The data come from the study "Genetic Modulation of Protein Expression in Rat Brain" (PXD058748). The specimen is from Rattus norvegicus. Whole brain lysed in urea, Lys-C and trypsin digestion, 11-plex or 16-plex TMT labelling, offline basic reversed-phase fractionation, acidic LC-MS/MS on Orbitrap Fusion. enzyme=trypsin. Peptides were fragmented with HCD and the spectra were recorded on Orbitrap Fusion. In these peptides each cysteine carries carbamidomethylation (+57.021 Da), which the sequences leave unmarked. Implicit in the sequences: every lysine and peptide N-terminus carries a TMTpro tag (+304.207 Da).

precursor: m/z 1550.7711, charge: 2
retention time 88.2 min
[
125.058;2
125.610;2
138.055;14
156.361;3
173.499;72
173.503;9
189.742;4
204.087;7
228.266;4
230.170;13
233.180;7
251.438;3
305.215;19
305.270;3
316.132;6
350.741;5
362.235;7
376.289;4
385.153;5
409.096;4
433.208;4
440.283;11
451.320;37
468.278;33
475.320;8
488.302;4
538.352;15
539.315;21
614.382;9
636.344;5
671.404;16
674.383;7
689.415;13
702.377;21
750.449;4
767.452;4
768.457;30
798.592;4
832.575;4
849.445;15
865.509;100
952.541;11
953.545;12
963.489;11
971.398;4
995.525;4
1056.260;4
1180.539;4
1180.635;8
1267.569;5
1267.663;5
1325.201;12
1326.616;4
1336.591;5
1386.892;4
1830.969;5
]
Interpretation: YAYFNGCSSPTAPLSPMSPPGYK (99%)
Chemical formula: C129[13C]14H212N28[15N]4O40S2
Monoisotopic mass: 3099.5331 Da
Precursor error: -1.8 ppm
Intensity explained: 59%
Cleavages seen: 15 of 22
Neutral mass: 3099.528 Da
Residues whose order the peaks leave open: G6-C7, S9-L14, P16-M17
Marked peaks: 865.509 y5; 451.320 y1; 468.278 b1; 768.457 y4; 702.377 b3; 539.315 b2; 305.215 tag ion; 671.404 y3; 849.445 b4; 953.545 y6 isotope; 963.489 b5; 952.541 y6; 440.283 a1; 614.382 y2; 1180.635 y8; 674.383 a3; 316.132 internal-SPM; 1267.569 b8; 1267.663 y9; 1336.591 b9-H2O; 1180.539 b7; 750.449 y4-H2O